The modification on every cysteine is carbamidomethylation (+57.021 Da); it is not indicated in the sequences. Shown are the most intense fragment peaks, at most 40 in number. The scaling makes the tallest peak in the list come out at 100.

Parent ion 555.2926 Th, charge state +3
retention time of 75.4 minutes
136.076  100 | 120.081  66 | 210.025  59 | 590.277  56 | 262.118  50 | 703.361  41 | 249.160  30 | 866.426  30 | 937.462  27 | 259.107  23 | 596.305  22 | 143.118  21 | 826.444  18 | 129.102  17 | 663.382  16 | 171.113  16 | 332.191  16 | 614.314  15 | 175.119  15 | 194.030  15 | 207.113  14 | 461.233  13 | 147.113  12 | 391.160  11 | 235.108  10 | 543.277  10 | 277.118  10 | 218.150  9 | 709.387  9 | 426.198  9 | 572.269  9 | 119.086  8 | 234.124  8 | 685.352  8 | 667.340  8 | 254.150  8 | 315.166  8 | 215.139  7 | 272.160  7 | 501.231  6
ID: IGTVGDAIAYIEENAK
Confidence in the match: very strong, 99%
Mods: none | Intensity explained: 57% | Bonds covered: 12 of 15 | Measured neutral mass: 1662.856 Da
Fragment assignments: 147.113 is y1, 218.150 is y2, 332.191 is y3, 461.233 is y4, 590.277 is y5, 703.361 is y6, 866.426 is y7, 937.462 is y8, 171.113 is b2, 272.160 is b3, 543.277 is b6, 614.314 is b7, 129.102 is y1-H2O, 315.166 is y3-NH3, 572.269 is y5-H2O, 685.352 is y6-H2O, 254.150 is b3-H2O, 596.305 is b7-H2O, 709.387 is b8-H2O, 143.118 is a2, 207.113 is AY-CO internal, 235.108 is AY internal, 136.076 is Imm-Y

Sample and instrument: Protease for the digest: trypsin. The instrument was Q Exactive HF.